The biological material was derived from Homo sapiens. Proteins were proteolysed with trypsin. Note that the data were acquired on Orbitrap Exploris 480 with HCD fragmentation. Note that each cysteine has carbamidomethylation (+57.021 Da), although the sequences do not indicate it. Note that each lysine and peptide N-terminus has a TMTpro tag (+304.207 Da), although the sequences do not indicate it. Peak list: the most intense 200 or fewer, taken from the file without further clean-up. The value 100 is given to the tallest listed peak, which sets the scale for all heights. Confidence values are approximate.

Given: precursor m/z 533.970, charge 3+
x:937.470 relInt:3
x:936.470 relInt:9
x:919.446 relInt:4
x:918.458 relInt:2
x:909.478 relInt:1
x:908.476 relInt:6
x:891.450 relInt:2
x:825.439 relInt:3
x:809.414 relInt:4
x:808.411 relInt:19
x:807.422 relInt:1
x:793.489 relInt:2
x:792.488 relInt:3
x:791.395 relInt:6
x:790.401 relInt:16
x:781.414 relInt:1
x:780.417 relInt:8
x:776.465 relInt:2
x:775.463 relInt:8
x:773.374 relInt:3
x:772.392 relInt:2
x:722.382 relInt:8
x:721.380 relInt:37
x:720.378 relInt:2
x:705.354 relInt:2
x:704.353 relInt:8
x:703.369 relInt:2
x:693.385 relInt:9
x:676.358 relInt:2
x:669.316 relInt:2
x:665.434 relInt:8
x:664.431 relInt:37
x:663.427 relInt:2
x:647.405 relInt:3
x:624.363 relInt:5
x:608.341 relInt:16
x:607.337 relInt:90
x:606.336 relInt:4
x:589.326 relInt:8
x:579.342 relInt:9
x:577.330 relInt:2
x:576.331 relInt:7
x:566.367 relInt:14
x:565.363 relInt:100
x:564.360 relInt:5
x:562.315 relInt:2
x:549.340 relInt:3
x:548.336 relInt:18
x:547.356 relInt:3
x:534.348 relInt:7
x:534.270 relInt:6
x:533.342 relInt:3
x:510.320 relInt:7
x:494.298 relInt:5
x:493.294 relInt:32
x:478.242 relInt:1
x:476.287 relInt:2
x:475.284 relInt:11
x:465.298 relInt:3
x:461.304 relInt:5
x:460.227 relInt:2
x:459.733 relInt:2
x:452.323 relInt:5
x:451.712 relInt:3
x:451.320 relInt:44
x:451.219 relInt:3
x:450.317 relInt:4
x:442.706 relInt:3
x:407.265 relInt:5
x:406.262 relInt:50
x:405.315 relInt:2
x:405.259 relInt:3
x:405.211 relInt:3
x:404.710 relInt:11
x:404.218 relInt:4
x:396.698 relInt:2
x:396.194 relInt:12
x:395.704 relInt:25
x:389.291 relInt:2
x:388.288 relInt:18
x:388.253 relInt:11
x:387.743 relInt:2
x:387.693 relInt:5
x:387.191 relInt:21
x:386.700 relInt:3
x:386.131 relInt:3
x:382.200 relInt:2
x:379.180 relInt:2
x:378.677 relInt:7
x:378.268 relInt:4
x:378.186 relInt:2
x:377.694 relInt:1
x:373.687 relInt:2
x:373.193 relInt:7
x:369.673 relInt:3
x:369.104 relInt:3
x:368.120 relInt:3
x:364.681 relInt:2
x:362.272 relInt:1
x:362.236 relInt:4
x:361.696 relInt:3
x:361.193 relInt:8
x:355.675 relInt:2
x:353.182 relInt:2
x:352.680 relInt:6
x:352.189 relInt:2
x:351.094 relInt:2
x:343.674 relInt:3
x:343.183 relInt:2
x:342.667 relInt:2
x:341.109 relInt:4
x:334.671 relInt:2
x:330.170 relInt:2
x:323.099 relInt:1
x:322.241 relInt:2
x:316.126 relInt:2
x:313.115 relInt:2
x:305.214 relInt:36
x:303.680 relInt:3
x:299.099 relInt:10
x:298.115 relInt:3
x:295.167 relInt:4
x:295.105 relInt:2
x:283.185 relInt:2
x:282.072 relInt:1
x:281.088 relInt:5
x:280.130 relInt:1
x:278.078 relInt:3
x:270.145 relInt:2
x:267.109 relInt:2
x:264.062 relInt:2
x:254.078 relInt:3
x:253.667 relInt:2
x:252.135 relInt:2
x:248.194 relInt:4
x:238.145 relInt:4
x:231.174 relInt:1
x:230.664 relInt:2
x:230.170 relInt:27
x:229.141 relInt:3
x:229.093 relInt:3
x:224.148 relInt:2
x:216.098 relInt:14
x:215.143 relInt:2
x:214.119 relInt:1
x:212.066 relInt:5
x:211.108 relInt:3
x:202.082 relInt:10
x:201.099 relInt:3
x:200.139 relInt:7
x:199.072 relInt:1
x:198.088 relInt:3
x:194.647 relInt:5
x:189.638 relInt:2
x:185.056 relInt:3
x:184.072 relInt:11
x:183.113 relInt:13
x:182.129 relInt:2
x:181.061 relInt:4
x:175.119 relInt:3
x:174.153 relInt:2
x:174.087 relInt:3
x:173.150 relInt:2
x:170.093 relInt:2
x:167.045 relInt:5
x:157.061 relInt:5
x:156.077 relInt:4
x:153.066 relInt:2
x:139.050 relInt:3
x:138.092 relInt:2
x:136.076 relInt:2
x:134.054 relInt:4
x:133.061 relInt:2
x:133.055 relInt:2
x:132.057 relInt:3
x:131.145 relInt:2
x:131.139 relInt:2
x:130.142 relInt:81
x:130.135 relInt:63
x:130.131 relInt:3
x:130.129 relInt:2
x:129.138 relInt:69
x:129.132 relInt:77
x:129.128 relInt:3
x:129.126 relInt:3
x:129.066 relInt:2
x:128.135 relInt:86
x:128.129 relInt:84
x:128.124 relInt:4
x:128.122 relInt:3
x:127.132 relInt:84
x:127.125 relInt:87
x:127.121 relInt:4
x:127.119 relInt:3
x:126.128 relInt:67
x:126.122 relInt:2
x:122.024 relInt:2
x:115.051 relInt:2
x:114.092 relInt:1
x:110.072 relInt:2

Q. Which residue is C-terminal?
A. K = lysine.

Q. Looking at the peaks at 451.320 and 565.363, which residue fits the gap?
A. Subtraction gives 114.043, which matches the residue mass of asparagine (N) (114.043).

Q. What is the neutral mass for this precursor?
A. 1598.888 Da, where the mass equals 3 times (m/z − 1.00728).

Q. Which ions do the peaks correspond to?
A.
y1 +K	451.320
y2 +N	565.363
y2++	283.185
y3 +V	664.431
y4 +Q	792.488
b1 +T	406.262
b2 +S	493.294
b3 +N	607.337
b4 +N	721.380
b5 +S	808.411
b6 +Q	936.470
y2-H2O	547.356
y2-NH3	548.336
y3-NH3	647.405
y4-NH3	775.463
b2-H2O	475.284
b3-H2O	589.326
b4-H2O	703.369
b4-NH3	704.353
b5-H2O	790.401
b6-H2O	918.458
b6-NH3	919.446
a1	378.268
a2	465.298
a3	579.342
a4	693.385
a5	780.417
a6	908.476
int(SN-CO)	174.087
int(SN-H2O)	184.072
int(SQ-H2O)	198.088
int(NN-CO)	201.099
int(SN)	202.082
int(VN)	214.119
int(SQ)	216.098
int(NN)	229.093
int(SNN-H2O)	298.115
int(SNN)	316.126
cleaved tag	305.214
reporter	126.122
reporter	126.128
reporter	127.119
reporter	127.121
reporter	127.125
reporter	127.132
reporter	128.122
reporter	128.124
reporter	128.129
reporter	128.135
reporter	129.126
reporter	129.128
reporter	129.132
reporter	129.138
reporter	130.129
reporter	130.131
reporter	130.135
reporter	130.142
reporter	131.139
reporter	131.145
b1 M+1	407.265
y1 M+1	452.323
b2-H2O M+1	476.287
b2 M+1	494.298
y2-NH3 M+1	549.340
y2 M+1	566.367
b3 M+1	608.341
y3 M+1	665.434
b4-NH3 M+1	705.354
b4 M+1	722.382
y4-NH3 M+1	776.465
a5 M+1	781.414
y4 M+1	793.489
b5 M+1	809.414
a6 M+1	909.478
b6 M+1	937.470

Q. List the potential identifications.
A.
* TSNNSQVNK [99%]

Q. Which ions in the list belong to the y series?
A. y1, y2, y3 and y4.

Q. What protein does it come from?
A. Serine incorporator 1 (SERINC1, Q9NRX5), residues 335 to 343.